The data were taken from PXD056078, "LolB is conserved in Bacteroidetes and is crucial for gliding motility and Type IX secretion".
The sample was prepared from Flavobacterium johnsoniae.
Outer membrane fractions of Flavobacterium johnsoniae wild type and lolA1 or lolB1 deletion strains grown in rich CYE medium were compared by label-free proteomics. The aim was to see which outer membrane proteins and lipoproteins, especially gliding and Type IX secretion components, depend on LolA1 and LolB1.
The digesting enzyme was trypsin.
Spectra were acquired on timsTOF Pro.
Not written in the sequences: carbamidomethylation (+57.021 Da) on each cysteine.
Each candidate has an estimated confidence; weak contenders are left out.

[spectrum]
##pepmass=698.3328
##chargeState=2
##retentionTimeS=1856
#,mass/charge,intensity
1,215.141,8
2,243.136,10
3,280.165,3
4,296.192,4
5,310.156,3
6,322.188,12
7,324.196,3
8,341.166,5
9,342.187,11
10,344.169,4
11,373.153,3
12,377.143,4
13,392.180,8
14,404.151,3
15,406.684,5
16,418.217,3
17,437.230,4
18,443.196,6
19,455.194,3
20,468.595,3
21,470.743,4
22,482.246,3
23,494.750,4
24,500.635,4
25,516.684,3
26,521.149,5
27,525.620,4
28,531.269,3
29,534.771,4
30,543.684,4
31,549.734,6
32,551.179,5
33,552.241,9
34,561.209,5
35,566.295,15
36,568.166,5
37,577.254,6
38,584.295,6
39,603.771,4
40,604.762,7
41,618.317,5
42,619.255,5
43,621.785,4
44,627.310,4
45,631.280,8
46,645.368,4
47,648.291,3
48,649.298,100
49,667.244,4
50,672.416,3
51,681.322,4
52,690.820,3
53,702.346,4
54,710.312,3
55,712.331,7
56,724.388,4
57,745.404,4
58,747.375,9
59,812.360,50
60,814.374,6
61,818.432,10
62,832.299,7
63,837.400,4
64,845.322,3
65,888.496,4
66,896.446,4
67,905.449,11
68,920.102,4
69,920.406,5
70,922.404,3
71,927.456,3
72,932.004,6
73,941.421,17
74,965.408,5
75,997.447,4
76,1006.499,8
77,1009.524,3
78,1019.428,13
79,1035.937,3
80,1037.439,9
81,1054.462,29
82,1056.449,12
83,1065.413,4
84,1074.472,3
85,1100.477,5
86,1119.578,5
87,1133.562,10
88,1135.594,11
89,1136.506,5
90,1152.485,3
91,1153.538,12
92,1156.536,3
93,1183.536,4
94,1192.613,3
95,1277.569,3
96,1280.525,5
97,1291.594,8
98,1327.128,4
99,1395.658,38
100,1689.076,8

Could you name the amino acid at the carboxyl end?
It is arginine (R).

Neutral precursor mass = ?
Evaluating 2 × (m/z − 1.00728) gives 1394.651 Da.

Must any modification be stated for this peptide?
No, none.

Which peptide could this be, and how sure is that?
ELVNQYPDDFR (0.99)

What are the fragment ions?
322.188 is y2+ | 552.241 is y4+ | 649.298 is y5+ | 812.360 is y6+ | 406.684 is y6++ | 1054.462 is y8+ | 1153.538 is y9+ | 243.136 is b2+ | 584.295 is b5+ | 747.375 is b6+ | 1074.472 is b9+ | 631.280 is y5-H2O+ | 922.404 is y7-H2O+ | 1037.439 is y8-NH3+ | 1136.506 is y9-NH3+ | 324.196 is b3-H2O+ | 566.295 is b5-H2O+ | 941.421 is b8-H2O+ | 1056.449 is b9-H2O+ | 215.141 is a2+ | 1395.658 is p+

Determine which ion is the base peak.
The peak at m/z 649.298 comes from y5+, that is, the last 5 residues (PDDFR), charge 1+.

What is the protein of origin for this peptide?
GldO (gldO, Q5EGM1), residues 142 to 152.

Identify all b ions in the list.
b2, b5, b6 and b9.

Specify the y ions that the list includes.
y2, y4, y5, y6, y8 and y9.